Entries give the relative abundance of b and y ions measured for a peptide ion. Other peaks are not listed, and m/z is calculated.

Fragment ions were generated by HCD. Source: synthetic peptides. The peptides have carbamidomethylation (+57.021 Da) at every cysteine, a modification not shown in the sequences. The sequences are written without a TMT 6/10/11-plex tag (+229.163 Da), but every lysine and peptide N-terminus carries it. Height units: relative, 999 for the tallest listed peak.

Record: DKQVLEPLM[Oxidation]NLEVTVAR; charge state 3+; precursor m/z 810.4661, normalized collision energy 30
175.119 = 41 "y1" | 246.156 = 20 "y2" | 345.197 = 61 "b1" | 351.731 = 20 "b2++" | 415.760 = 102 "b3++" |
446.272 = 41 "y4" | 465.295 = 306 "b4++" | 521.837 = 367 "b5++" | 545.341 = 82 "y5" | 586.358 = 999 "b6++" |
629.845 = 184 "y11++" | 634.884 = 143 "b7++" | 674.383 = 102 "y6" | 691.426 = 163 "b8++" | 764.944 = 61 "b9++" |
787.467 = 61 "y7" | 821.966 = 61 "b10++" | 878.508 = 20 "b11++" | 901.510 = 82 "y8" | 929.582 = 41 "b4" |
943.029 = 41 "b12++" | 1042.666 = 41 "b5" | 1043.101 = 20 "y16++" | 1048.546 = 41 "y9" | 1171.709 = 122 "b6" |
1258.682 = 102 "y11" | 1387.725 = 20 "y12"

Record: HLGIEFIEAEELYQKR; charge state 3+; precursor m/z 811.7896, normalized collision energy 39
175.119 = 440 "y1" | 184.118 = 40 "b1++" | 240.660 = 40 "b2++" | 266.692 = 60 "y2++" | 269.171 = 100 "b3++" |
325.713 = 120 "b4++" | 330.721 = 50 "y3++" | 367.229 = 999 "b1" | 390.234 = 549 "b5++" | 412.253 = 50 "y4++" |
463.768 = 400 "b6++" | 468.795 = 150 "y5++" | 480.313 = 370 "b2" | 520.311 = 50 "b7++" | 532.377 = 60 "y2" |
533.316 = 110 "y6++" | 537.335 = 599 "b3" | 584.832 = 120 "b8++" | 620.350 = 50 "b9++" | 633.356 = 140 "y8++" |
650.419 = 260 "b4" | 660.435 = 80 "y3" | 779.461 = 849 "b5" | 823.499 = 150 "y4" | 827.954 = 70 "y11++" |
892.475 = 60 "y12++" | 926.530 = 350 "b6" | 936.583 = 170 "y5" | 977.528 = 120 "y14++" | 1034.070 = 100 "y15++" |
1039.614 = 120 "b7" | 1065.625 = 150 "y6" | 1130.125 = 80 "b15++" | 1168.656 = 100 "b8" | 1194.668 = 170 "y7" |
1239.693 = 80 "b9" | 1265.705 = 320 "y8" | 1394.748 = 310 "y9" | 1497.779 = 100 "b11" | 1507.832 = 190 "y10" |
1654.900 = 160 "y11" | 1783.943 = 120 "y12" | 1954.048 = 100 "y14"

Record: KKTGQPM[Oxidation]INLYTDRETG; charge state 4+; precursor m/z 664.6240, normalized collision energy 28
410.943 = 158 "b5+++" | 443.294 = 53 "b6+++" | 462.231 = 53 "y4" | 492.305 = 736 "b7+++" | 530.000 = 526 "b8+++" |
568.014 = 999 "b9+++" | 577.258 = 105 "y5" | 605.709 = 579 "b10+++" | 615.911 = 473 "b5++" | 678.305 = 473 "y6" |
713.338 = 53 "y12++" | 737.955 = 210 "b7++" | 794.497 = 53 "b8++" | 841.369 = 579 "y7" | 851.518 = 105 "b9++" |
908.060 = 53 "b10++" | 954.453 = 210 "y8" | 1068.496 = 263 "y9" | 1181.580 = 53 "y10"

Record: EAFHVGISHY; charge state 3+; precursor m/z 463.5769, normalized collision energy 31
182.081 = 60 "y1" | 319.140 = 160 "y2" | 357.692 = 420 "b4++" | 359.213 = 50 "b1" | 406.172 = 110 "y3" |
406.706 = 20 "y7++" | 407.226 = 80 "b5++" | 430.250 = 260 "b2" | 435.737 = 250 "b6++" | 492.279 = 70 "b7++" |
519.256 = 20 "y4" | 535.795 = 130 "b8++" | 576.278 = 270 "y5" | 577.318 = 999 "b3" | 604.325 = 10 "b9++" |
675.346 = 140 "y6" | 714.377 = 200 "b4" | 812.405 = 20 "y7" | 813.446 = 30 "b5" | 870.467 = 30 "b6" |
983.551 = 20 "b7" | 1070.583 = 10 "b8"

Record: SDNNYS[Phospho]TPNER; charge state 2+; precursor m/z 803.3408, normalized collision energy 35
175.119 = 809 "y1" | 304.162 = 130 "y2" | 317.202 = 160 "b1" | 432.229 = 999 "b2" | 515.257 = 699 "y4" |
546.272 = 140 "b3" | 616.305 = 490 "y5" | 660.315 = 410 "b4" | 823.378 = 220 "b5"

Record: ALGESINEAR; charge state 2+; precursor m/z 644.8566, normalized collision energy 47
175.119 = 999 "y1" | 246.156 = 999 "y2" | 301.207 = 789 "b1" | 375.199 = 80 "y3" | 414.291 = 310 "b2" |
471.313 = 300 "b3" | 489.242 = 80 "y4" | 600.355 = 639 "b4" | 602.326 = 50 "y5" | 687.387 = 689 "b5" |
689.358 = 180 "y6" | 800.472 = 90 "b6" | 818.400 = 30 "y7" | 875.422 = 90 "y8" | 914.514 = 100 "b7" |
988.506 = 60 "y9" | 1043.557 = 20 "b8"

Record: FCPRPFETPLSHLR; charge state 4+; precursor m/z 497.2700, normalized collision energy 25
175.119 = 50 "y1" | 213.135 = 70 "y3++" | 256.651 = 80 "y4++" | 288.203 = 60 "y2" | 361.719 = 260 "y6++" |
395.715 = 40 "b4++" | 412.243 = 60 "y7++" | 425.262 = 160 "y3" | 444.242 = 10 "b5++" | 512.294 = 569 "y4" |
517.776 = 110 "b6++" | 537.269 = 20 "b2" | 566.959 = 10 "b12+++" | 582.297 = 460 "b7++" | 598.825 = 20 "y10++" |
625.378 = 140 "y5" | 632.821 = 999 "b8++" | 634.322 = 40 "b3" | 722.431 = 170 "y6" | 737.889 = 140 "b10++" |
781.405 = 80 "b11++"

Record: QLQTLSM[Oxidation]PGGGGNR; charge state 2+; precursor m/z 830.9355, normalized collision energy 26
175.119 = 260 "y1" | 358.229 = 999 "b1" | 460.226 = 80 "y5" | 471.313 = 629 "b2" | 517.248 = 150 "y6" |
599.371 = 589 "b3" | 614.300 = 889 "y7" | 700.419 = 420 "b4" | 761.336 = 130 "y8" | 813.503 = 490 "b5" |
848.368 = 380 "y9" | 900.535 = 390 "b6" | 961.452 = 190 "y10" | 1047.571 = 629 "b7" | 1062.500 = 340 "y11" |
1190.558 = 340 "y12" | 1258.666 = 70 "b10" | 1303.642 = 450 "y13" | 1486.752 = 80 "b13"

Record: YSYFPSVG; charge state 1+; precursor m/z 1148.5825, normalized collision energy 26
359.193 = 50 "y4" | 393.234 = 80 "b1" | 480.266 = 110 "b2" | 506.261 = 30 "y5" | 643.329 = 380 "b3" |
790.397 = 999 "b4" | 887.450 = 30 "b5" | 974.482 = 100 "b6" | 1073.551 = 160 "b7"

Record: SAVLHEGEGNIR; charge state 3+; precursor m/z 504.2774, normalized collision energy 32
175.119 = 100 "y1" | 288.203 = 20 "y2" | 317.202 = 10 "b1" | 369.229 = 350 "b5++" | 388.239 = 110 "b2" |
433.750 = 220 "b6++" | 456.220 = 310 "y8++" | 459.267 = 120 "y4" | 462.261 = 70 "b7++" | 487.308 = 539 "b3" |
512.762 = 40 "y9++" | 526.782 = 50 "b8++" | 555.293 = 30 "b9++" | 588.310 = 70 "y5" | 600.392 = 999 "b4" |
612.315 = 80 "b10++" | 645.331 = 639 "y6" | 668.857 = 20 "b11++" | 737.451 = 30 "b5" | 774.374 = 699 "y7" |
911.433 = 120 "y8" | 1024.517 = 20 "y9"